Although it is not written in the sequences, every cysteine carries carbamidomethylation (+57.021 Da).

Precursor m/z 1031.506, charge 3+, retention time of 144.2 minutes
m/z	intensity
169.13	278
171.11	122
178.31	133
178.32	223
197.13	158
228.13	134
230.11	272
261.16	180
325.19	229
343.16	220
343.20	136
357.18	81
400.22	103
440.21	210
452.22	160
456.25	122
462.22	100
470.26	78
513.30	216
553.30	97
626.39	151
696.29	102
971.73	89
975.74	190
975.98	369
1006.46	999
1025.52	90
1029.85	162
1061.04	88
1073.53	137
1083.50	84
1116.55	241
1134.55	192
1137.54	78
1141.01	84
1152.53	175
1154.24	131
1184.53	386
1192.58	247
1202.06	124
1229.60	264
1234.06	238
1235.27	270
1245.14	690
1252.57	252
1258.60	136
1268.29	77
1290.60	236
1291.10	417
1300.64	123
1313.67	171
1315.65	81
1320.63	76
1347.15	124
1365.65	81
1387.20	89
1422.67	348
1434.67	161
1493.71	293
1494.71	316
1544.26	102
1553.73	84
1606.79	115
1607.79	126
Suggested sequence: AVTQLLVSDLQEM[Oxidation]VDNWKPNVEDNYR 0.99
Mods: oxidation on M13 | Chemical formula: C134H210N36O46S | Explained intensity: 44% | Bond coverage: 13 of 25 | Neutral mass: 3091.496 Da
Peak annotations: 171.11: b2, 325.19: int(TQL-H2O), 343.16: int(NVE), 343.20: int(TQL), 357.18: int(DLQ), 400.22: b4, 440.21: int(PNVE), 452.22: y3, 513.30: b5, 626.39: b6, 696.29: y5, 1006.46: y8, 1083.50: y17(2+), 1116.55: y9-H2O, 1134.55: y9, 1141.01: y18(2+), 1152.53: y19-CH4SO(2+), 1184.53: y19(2+), 1202.06: y20-CH4SO(2+), 1234.06: y20(2+), 1258.60: y21-CH4SO(2+), 1290.60: y21(2+), 1291.10: y21(2+)+i, 1320.63: y10, 1347.15: y22(2+), 1434.67: y11

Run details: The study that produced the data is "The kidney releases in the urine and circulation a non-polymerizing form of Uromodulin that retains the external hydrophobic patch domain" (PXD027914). The sample: organism: Homo sapiens; method: Orbitrap Fusion Lumos, trypsin digest, EThcD. The peptides result from digestion with trypsin. Method used for fragmentation: HCD.